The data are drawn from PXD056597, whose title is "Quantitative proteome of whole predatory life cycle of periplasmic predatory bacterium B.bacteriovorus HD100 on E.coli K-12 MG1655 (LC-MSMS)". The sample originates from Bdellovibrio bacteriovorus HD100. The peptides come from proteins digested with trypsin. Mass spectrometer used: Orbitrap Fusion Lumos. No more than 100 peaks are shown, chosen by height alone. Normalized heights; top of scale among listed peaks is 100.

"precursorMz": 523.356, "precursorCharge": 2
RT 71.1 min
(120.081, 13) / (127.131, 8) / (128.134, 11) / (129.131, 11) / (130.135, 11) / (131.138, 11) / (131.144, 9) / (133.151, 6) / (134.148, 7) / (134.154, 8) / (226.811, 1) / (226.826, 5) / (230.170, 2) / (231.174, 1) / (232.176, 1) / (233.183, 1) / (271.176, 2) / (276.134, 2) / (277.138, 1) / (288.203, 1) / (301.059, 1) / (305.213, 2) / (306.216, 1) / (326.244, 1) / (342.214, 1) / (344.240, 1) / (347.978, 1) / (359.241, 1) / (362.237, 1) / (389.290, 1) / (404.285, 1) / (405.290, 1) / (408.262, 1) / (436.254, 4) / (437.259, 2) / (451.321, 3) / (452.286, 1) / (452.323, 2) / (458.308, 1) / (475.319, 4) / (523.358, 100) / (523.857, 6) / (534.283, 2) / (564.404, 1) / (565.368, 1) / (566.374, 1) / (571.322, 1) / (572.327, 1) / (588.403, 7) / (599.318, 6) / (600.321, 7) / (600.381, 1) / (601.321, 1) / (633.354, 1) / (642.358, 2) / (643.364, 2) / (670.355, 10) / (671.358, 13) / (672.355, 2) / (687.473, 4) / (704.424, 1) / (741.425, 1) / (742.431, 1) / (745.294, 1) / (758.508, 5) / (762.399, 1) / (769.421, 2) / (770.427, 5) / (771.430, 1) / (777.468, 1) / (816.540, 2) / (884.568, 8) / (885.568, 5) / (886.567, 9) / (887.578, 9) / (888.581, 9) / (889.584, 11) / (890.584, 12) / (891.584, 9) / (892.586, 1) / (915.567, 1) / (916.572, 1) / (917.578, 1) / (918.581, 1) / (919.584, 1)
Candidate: [TMTpro]-GLIVALR, good
PTMs: a TMTpro tag on the N-terminus
Elemental formula: C42[13C]7H89N11[15N]2O11
Theoretical neutral mass: 1044.6980 Da
Intensity explained: 54%
Bonds covered: 5 of 6
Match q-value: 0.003
Protein: ABC-type transporter, periplasmic domain (Bd0844, Q6MPK8)
Protein's organism: Bdellovibrio bacteriovorus
Precursor neutral mass: 1044.697 Da
Order not shown by the fragments: L6-R7
Annotated peaks: [(127.131, "reporter"), (128.134, "reporter"), (129.131, "reporter"), (130.135, "reporter"), (131.138, "reporter"), (131.144, "reporter"), (133.151, "reporter"), (134.148, "reporter"), (134.154, "reporter"), (271.176, "y(2)-NH3"), (288.203, "y(2)"), (305.213, "intact tag"), (306.216, "intact tag iso1"), (342.214, "y(3)-NH3"), (359.241, "y(3)"), (362.237, "b(1)"), (458.308, "y(4)"), (475.319, "b(2)"), (523.358, "parent++"), (523.857, "parent++ iso1"), (588.403, "b(3)"), (687.473, "b(4)"), (758.508, "b(5)")]